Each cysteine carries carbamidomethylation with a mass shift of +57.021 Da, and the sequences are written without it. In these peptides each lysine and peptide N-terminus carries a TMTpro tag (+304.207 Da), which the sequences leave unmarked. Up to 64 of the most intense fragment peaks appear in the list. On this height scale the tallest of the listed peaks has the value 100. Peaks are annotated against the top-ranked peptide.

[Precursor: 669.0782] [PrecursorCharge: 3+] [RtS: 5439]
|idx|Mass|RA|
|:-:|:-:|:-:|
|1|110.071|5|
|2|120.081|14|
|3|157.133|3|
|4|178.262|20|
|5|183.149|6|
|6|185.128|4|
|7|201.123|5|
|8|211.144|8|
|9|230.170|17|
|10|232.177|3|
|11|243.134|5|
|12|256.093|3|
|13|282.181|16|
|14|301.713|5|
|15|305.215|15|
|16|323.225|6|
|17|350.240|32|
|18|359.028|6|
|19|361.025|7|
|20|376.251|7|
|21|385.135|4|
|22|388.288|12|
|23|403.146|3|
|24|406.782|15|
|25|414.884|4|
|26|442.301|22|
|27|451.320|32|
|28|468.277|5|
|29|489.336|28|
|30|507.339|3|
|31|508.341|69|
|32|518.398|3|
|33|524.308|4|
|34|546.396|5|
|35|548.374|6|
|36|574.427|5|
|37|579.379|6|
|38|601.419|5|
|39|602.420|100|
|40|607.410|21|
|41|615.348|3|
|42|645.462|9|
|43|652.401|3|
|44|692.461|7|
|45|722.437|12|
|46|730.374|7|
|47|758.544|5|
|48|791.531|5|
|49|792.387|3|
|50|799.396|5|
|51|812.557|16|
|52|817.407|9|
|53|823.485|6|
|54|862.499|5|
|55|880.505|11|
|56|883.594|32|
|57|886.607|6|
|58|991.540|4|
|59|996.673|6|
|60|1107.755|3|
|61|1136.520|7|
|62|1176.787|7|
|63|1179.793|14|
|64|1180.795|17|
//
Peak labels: y1 = 451.320, y2 = 508.341, y3 = 607.410, y4 = 722.437, y5 = 823.485, y6 = 880.505, b1 = 376.251, b2 = 489.336, b3 = 602.420, b5 = 812.557, b6 = 883.594, b7 = 996.673, y6-H2O = 862.499, y7-H2O = 991.540, a3 = 574.427, internal LA-CO = 157.133, internal IP-CO = 183.149, internal LA = 185.128, internal IP = 211.144, internal LE = 243.134, internal PLA = 282.181, internal EGTD = 403.146, internal PLALE = 524.308, whole tag = 305.215
Top hit: ALIPLALEGTDVGK
Reliability: almost certain, 99%
Other contenders: none in contention
Calculated mass: 2004.2116 Da
Explained intensity: 56%
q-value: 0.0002
Stretches of unproven order: P4-L5

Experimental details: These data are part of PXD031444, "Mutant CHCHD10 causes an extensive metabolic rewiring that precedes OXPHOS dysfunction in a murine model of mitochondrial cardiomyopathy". Sample organism: Mus musculus. Proteins were cut into peptides with trypsin. Run on Orbitrap Fusion Lumos, fragmented with HCD.